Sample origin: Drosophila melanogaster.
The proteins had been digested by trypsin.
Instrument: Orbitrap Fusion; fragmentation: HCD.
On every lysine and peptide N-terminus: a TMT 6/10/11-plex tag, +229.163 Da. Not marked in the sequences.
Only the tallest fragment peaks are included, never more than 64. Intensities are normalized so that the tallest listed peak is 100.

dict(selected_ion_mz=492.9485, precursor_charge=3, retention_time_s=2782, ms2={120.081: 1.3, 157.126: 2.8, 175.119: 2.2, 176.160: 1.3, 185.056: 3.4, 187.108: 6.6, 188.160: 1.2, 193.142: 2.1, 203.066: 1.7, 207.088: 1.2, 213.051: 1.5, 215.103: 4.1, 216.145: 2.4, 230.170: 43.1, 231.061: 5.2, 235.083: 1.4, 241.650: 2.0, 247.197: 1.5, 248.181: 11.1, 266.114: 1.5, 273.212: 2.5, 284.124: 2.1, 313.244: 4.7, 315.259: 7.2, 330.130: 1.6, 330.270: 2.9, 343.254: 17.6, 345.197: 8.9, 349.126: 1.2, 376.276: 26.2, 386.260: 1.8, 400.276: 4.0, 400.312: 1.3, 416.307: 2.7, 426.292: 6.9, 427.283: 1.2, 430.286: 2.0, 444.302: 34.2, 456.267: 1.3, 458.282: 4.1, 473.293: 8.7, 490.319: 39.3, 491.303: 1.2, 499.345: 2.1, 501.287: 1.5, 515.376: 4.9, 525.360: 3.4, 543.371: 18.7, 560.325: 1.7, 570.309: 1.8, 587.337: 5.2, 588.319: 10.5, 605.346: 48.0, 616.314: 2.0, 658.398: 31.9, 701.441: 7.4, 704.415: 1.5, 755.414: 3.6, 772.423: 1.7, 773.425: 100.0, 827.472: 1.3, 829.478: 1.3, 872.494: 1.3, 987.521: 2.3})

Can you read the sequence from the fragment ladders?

The precursor appears at m/z 492.9485 with charge 3+; its neutral mass is 1475.824 Da.

Take water plus a proton (19.018) as the start and read the y series from the C-terminus:
y1 376.276: +357.258 = K(+229.16)
y2 490.319: +114.043 = N
y3 605.346: +115.027 = D
y4 704.415: +99.069 = V
Beyond the last y ion, up to the whole peptide (MH+): 772.42 = residues not identified by this step

Stepping through the b ions from the N-terminus, beginning from a proton (1.007):
b1 343.254: +342.247 = L/I with the terminal +229.16
b2 444.302: +101.048 = T
b3 543.371: +99.069 = V
b4 658.398: +115.027 = D
b5 773.425: +115.027 = D
b6 872.494: +99.069 = V
b7 987.521: +115.027 = D
Last b -> MH+ - H2O (whole peptide): 471.30 = tentatively K(+229.16) + N, order unknown

The matching peptide is LTVDDVDNK; 1475.824 Da is its calculated mass. The steps do not tell L from I, so the letters chosen there are not shown by the ladders.

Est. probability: 99%
Assignments: 187.11 is int(VD-CO) | 203.07 is int(DD-CO) | 215.10 is int(VD) | 230.17 is intact tag | 231.06 is int(DD) | 315.26 is a1 | 330.13 is int(VDD) | 343.25 is b1 | 376.28 is y1 | 416.31 is a2 | 426.29 is b2-H2O | 444.30 is b2 | 473.29 is y2-NH3 | 490.32 is y2 | 515.38 is a3 | 525.36 is b3-H2O | 543.37 is b3 | 587.34 is y3-H2O | 588.32 is y3-NH3 | 605.35 is y3 | 658.40 is b4 | 704.42 is y4 | 755.41 is b5-H2O | 773.43 is b5 | 872.49 is b6 | 987.52 is b7